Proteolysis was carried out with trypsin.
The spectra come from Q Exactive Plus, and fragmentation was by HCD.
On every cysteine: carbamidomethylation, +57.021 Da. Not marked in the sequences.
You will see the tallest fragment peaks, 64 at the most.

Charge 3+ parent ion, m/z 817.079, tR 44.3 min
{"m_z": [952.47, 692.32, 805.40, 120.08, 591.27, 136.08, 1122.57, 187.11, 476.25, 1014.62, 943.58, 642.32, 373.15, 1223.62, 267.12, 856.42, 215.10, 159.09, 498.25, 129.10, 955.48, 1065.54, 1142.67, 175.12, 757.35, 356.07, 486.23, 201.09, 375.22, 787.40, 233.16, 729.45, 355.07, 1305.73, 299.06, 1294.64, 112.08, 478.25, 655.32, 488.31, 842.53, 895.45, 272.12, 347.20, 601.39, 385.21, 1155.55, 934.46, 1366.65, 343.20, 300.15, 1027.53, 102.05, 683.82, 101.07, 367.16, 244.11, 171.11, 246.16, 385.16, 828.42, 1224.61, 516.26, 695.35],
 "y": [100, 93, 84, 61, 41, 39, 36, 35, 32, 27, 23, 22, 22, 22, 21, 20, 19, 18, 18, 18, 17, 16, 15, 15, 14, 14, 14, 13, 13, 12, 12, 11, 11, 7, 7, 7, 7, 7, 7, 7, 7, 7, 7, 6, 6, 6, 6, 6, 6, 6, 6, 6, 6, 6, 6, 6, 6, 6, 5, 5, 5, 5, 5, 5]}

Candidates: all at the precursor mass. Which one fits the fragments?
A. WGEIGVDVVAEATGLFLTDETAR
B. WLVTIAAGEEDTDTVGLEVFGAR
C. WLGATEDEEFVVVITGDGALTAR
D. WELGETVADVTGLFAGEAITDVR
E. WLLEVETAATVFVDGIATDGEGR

A, that is, WGEIGVDVVAEATGLFLTDETAR.

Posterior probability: 0.99
Peaks accounted for: imm(E) at 102.05 | imm(F) at 120.08 | imm(W) at 159.09 | internal-IG at 171.11 | y1 at 175.12 | internal-VD-CO at 187.11 | internal-AE at 201.09 | internal-VD at 215.10 | b2 at 244.11 | y2 at 246.16 | internal-GVD at 272.12 | internal-GEI at 300.15 | internal-ATGL at 343.20 | y3 at 347.20 | b3 at 373.15 | internal-IGVD at 385.21 | y4 at 476.25 | b4 at 486.23 | y5 at 591.27 | b6 at 642.32 | y6 at 692.32 | b7 at 757.35 | y7-H2O at 787.40 | y7 at 805.40 | a8 at 828.42 | b8 at 856.42 | y17-H2O²⁺ at 895.45 | y8-H2O at 934.46 | y8 at 952.47 | b9 at 955.48 | y9 at 1065.54 | y10 at 1122.57 | b11 at 1155.55 | y11 at 1223.62 | y12 at 1294.64 | b14-H2O at 1366.65